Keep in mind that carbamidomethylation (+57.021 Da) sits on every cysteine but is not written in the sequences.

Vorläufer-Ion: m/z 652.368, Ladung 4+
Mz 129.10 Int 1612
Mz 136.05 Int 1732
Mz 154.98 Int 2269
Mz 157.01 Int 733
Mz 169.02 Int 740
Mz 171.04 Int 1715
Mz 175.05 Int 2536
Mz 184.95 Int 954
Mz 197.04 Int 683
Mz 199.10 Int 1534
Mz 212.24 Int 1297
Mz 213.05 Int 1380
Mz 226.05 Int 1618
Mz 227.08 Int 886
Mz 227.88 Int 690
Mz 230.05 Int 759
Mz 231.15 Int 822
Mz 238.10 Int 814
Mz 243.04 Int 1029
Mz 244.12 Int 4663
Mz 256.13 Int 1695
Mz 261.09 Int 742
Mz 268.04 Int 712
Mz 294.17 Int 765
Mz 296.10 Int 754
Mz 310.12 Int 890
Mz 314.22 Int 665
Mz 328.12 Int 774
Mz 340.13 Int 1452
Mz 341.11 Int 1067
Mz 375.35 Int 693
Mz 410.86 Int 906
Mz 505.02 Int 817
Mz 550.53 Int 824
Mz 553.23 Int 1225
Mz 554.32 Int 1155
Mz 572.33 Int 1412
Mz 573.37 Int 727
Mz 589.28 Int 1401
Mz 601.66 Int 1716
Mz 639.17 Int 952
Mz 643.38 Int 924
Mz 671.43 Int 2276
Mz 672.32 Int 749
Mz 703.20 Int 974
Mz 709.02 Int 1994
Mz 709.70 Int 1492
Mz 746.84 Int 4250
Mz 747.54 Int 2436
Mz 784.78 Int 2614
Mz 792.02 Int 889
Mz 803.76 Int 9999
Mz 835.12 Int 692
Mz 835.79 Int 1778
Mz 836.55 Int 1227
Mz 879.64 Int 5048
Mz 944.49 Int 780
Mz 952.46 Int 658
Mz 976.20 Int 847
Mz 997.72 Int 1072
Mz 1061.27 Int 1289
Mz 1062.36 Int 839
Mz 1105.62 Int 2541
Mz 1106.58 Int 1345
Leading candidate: TPGLLNPRPPSGSARPPPPVTSAALR, probability 0.99
Formula: C115H192N36O33
Intensity explained: 37%
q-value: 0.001
Protein: Proline rich 36 (Prr36, D3ZUH5)
Protein positions: 20-45
Taxon: Rattus norvegicus
Neutral mass: 2605.443 Da
Residues whose order the peaks leave open: T1-P2, L5-R8, P9-R15, P17-L25
Assignments:
| m/z | ion |
|---|---|
| 157.01 | y1-H2O |
| 171.04 | a2 |
| 175.05 | y1 |
| 199.10 | b2 |
| 238.10 | b3-H2O |
| 256.13 | b3 |
| 505.02 | y10^2 |
| 746.84 | y22^3 |
| 784.78 | y23^3 |
| 803.76 | y24^3 |
| 879.64 | y18^2 |
| 1105.62 | y11 |
| 1106.58 | y11 M+1 |

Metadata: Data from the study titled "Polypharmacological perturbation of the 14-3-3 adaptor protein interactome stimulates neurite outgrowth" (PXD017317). The sample under study is from Rattus norvegicus. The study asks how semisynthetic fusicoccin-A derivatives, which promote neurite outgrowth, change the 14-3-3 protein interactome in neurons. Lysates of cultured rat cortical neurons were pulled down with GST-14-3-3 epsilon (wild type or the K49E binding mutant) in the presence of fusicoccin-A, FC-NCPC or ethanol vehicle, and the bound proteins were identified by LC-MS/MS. Recorded for this sample: material: cortical neuron lysate; time: 7 days in vitro; extract: GST-14-3-3 epsilon pull-down. Proteolysis: trypsin. Recorded on Orbitrap Fusion. Expect fragment mass errors of up to 0.5 m/z.